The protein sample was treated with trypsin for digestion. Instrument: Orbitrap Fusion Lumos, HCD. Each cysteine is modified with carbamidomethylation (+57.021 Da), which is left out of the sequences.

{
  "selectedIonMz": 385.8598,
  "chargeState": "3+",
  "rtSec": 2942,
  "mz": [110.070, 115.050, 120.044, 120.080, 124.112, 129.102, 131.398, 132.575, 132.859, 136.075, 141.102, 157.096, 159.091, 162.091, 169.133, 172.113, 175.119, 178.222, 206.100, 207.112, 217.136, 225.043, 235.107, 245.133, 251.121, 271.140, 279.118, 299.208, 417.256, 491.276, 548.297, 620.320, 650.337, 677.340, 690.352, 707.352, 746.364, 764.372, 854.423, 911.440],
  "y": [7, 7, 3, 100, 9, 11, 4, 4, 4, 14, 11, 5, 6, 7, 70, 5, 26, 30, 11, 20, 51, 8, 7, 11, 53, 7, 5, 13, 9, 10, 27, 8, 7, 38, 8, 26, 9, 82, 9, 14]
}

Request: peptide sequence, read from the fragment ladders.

Given a precursor m/z of 385.8598 and a charge of 3+, the neutral mass equals 1154.558 Da.

From the C-terminus, the y series, with water plus one proton (19.018) as its origin:
y1 175.119: +156.101 = R
y ion 417.256: +242.137 = a mass that would fit E + L/I, or K + N
y ion 548.297: +131.041 = M
y ion 677.340: +129.043 = E
y ion 764.372: +87.032 = S
y ion 911.440: +147.068 = F
Subtracting the last y ion from MH+: 244.12 = a mass that would fit F + P, or L/I + M

Putting the steps together: (244.12 Da)FSEM(242.137 Da)R. This is not a full sequence.

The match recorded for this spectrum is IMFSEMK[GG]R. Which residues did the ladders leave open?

The gap of 244.12 is IM, calculated 244.125.
The gap of 242.137 is K[GG], calculated 242.138.
Peptide mass: 1154.558 Da (calculated).

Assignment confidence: 99%
Ions assigned:
120.08: Imm-F
175.12: y1+
207.11: int. FS-CO
217.14: a2+
235.11: int. FS
245.13: b2+
251.12: int. MF-CO
279.12: int. MF
417.26: y2+
548.30: y3+
677.34: y4+
746.36: y5-H2O+
764.37: y5+
911.44: y6+